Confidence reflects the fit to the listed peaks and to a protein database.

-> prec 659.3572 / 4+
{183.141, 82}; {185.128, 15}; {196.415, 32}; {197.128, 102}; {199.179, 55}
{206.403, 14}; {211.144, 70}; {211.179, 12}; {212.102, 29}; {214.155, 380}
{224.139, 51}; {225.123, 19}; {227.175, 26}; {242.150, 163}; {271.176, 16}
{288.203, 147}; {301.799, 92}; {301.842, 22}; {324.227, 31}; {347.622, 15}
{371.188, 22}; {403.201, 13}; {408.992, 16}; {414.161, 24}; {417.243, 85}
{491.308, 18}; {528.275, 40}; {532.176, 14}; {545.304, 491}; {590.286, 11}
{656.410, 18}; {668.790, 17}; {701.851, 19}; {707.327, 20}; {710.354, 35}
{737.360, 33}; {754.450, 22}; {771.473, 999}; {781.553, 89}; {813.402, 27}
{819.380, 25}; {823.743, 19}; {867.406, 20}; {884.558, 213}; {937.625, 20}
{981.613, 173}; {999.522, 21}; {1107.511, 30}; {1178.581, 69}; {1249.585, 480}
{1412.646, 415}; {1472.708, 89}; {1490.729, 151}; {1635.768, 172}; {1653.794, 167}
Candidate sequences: {"QIPNSDKHWEIAAYPILLQELR": "90%"}
Modifications: none
Monoisotopic mass: 2633.3966 Da
Precursor mass error: +1.2 ppm
Share of listed intensity explained: 63%
Bonds covered: 9 of 21
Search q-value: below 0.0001
From protein: chitinase (SMACR_07398, A0A8S8ZNH4)
Location: 151-172
Taxon: Sordaria macrospora
Order not fixed by the main ion series: Q1-I2, P3-A12, L21-R22
Peak assignments:
int. IA	185.128
int. IL-CO	199.179
int. IP	211.144
int. PN	212.102
a2	214.155
b2-H2O	224.139
b2-NH3	225.123
int. IL	227.175
b2	242.150
y2-NH3	271.176
y2	288.203
int. PIL	324.227
int. PNSD	414.161
y3	417.243
y8(2+)	491.308
y4-NH3	528.275
y4	545.304
b12(2+)	710.354
b13-NH3(2+)	737.360
y6-NH3	754.450
y6	771.473
y7	884.558
y8	981.613
b13	1490.729
b14	1653.794

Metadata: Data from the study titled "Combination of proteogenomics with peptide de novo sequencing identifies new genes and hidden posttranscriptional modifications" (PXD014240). Sample origin: Sordaria macrospora. Recorded for this sample: strain: R19027 (wild type); genotype: wild type; genome: PRJNA391581; material: mycelium; time: 7 days; medium: BMM liquid medium; method: trypsin digestion, pH 8. Proteolytic enzyme: trypsin.